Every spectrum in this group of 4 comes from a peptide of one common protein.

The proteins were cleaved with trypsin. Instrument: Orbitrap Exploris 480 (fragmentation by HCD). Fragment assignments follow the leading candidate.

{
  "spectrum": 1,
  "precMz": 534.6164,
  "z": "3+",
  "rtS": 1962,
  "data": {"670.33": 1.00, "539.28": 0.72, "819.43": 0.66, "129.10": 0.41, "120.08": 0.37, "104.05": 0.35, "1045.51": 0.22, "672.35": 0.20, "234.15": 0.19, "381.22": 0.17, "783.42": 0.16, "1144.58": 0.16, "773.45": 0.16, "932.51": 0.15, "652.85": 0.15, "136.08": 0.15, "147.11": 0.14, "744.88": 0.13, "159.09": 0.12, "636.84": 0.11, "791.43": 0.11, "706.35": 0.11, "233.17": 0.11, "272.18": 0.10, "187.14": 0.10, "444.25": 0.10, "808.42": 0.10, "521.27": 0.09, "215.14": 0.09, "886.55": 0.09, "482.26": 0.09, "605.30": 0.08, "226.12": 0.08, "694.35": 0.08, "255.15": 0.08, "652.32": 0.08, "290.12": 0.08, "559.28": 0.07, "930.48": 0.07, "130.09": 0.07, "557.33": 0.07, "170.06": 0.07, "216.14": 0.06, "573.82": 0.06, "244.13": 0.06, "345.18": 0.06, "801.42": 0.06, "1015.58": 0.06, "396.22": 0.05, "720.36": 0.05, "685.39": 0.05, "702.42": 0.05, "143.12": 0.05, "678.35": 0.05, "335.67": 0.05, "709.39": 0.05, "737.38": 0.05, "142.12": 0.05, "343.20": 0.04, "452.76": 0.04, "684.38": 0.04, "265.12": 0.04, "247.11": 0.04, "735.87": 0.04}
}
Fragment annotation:
670.33,y6+
539.28,y5+
819.43,b7+
129.10,y1-H2O+
120.08,imm F
104.05,imm M
1045.51,y9+
672.35,b6+
234.15,y2+
381.22,y3+
783.42,y7+
1144.58,y10+
932.51,b8+
147.11,y1+
744.88,y13++
636.84,y11++
791.43,a7+
187.14,a2+
444.25,internal TDKV
521.27,y5-H2O+
215.14,b2+
482.26,y4+
694.35,y12++
652.32,y6-H2O+
290.12,internal MGT
930.48,y8+
130.09,y1-NH3+
557.33,b5+
216.14,y2-H2O+
244.13,internal DK
345.18,internal TDK
801.42,b7-H2O+
335.67,y6++
735.87,y13-H2O++
Peptide: ITDKVDFIMGTFSK
Confidence in the match: 0.99

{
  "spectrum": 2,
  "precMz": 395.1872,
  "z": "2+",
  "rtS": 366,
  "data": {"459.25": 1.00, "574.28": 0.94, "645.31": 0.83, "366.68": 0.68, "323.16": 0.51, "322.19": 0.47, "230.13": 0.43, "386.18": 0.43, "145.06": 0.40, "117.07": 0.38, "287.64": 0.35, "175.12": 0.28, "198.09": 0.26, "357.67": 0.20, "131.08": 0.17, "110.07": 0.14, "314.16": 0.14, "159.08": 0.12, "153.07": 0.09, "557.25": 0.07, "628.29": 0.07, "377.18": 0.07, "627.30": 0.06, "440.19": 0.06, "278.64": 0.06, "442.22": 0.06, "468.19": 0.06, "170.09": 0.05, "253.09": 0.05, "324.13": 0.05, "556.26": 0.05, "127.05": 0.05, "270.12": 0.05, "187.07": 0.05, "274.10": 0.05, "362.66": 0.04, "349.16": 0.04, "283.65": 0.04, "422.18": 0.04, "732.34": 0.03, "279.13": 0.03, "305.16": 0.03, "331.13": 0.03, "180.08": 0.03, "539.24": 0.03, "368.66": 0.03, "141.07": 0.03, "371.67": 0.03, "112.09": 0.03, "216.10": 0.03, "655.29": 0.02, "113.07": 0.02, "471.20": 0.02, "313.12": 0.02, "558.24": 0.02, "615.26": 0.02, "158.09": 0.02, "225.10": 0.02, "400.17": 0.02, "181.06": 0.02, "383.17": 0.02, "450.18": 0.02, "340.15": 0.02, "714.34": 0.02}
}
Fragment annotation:
459.25,y3+
574.28,y4+
645.31,y5+
366.68,y6++
323.16,y5++
322.19,y2+
386.18,p-H2O++
145.06,b2+
117.07,a2+
287.64,y4++
175.12,y1+
198.09,b3-H2O+
357.67,y6-H2O++
131.08,internal SA-CO
110.07,imm H
314.16,y5-H2O++
159.08,internal SA
557.25,y4-NH3+
628.29,y5-NH3+
627.30,y5-H2O+
440.19,a5+
278.64,y4-H2O++
442.22,y3-NH3+
468.19,b5+
253.09,internal DH
324.13,internal ADH
556.26,y4-H2O+
127.05,b2-H2O+
187.07,internal AD
274.10,internal SAD
732.34,y6+
305.16,y2-NH3+
331.13,b4+
141.07,internal SA-H2O
112.09,imm R-NH3
216.10,b3+
471.20,internal ADHF
313.12,b4-H2O+
615.26,b6+
158.09,y1-NH3+
225.10,internal DH-CO
400.17,internal DHF
450.18,b5-H2O+
714.34,y6-H2O+
Peptide: GSADHFR
Confidence in the match: 0.99

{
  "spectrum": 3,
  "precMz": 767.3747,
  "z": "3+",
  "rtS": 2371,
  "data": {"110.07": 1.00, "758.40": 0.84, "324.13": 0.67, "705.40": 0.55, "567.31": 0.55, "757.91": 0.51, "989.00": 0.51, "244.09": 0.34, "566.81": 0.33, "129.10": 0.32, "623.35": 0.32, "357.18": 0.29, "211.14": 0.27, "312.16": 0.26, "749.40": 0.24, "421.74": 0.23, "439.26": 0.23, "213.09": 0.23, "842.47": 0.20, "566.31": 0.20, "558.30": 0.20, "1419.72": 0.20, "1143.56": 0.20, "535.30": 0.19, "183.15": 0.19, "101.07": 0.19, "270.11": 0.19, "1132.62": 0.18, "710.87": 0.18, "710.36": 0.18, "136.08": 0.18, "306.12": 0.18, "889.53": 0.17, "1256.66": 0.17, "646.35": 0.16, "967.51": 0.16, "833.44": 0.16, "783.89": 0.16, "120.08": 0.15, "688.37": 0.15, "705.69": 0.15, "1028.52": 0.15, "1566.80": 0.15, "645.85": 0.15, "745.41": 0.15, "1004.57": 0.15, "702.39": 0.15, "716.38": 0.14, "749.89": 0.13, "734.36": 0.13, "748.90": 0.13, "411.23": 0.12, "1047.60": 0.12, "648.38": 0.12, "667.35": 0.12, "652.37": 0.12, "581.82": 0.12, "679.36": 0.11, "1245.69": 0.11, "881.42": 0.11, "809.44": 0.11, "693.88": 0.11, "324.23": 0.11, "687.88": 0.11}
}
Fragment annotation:
110.07,imm H
324.13,b3+
705.40,y7+
989.00,y18++
312.16,internal PDV
421.74,y8++
842.47,y8+
558.30,internal PDVVF
1419.72,y13+
1143.56,y11+
535.30,y5+
710.36,y13++
136.08,imm Y
306.12,b3-H2O+
1256.66,y12+
833.44,y15++
783.89,y14++
120.08,imm F
688.37,y7-NH3+
1028.52,y10+
1566.80,y14+
734.36,b7+
411.23,internal PDVV
648.38,y6+
881.42,b8+
Peptide: DAHPDVVFYLDDAHGLGVFGR
Confidence in the match: 0.90

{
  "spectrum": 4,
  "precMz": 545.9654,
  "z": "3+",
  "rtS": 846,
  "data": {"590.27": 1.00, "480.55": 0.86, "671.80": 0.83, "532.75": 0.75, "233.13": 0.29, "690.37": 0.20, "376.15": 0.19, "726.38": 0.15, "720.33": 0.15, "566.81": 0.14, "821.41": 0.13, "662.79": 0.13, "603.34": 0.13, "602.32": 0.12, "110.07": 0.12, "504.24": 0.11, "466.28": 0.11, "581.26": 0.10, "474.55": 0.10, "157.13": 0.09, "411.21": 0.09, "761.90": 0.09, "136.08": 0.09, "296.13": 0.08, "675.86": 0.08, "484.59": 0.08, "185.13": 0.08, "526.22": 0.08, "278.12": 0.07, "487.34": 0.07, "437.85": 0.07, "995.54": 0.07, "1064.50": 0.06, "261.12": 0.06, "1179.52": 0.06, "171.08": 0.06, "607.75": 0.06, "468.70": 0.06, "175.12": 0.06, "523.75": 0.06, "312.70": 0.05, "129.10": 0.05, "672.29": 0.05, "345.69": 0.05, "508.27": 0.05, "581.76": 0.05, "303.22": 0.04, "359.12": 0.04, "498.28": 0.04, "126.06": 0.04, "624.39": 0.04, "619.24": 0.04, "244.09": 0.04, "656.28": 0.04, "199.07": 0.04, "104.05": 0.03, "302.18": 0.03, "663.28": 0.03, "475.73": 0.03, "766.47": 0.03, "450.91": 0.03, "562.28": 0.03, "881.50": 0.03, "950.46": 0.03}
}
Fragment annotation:
726.38,y13++
566.81,y10++
602.32,y11++
110.07,imm H
157.13,a2+
761.90,y14++
675.86,y12++
484.59,y13+++
185.13,b2+
487.34,y4+
995.54,y9+
175.12,y1+
312.70,y5++
508.27,y14+++
303.22,y2+
498.28,y9++
624.39,y5+
766.47,y7+
450.91,y12+++
881.50,y8+
Peptide: LATFAHNDAAHALKR
Confidence in the match: 0.99

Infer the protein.
Glycine acetyltransferase (C3Y92_01700, A0A4V0YQE5, Solidesulfovibrio carbinolicus).

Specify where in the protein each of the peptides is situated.
LATFAHNDAAHALKR (150-164), DAHPDVVFYLDDAHGLGVFGR (202-222), GSADHFR (226-232), ITDKVDFIMGTFSK (233-246).

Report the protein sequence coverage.
13% coverage, from 57 of 426 residues.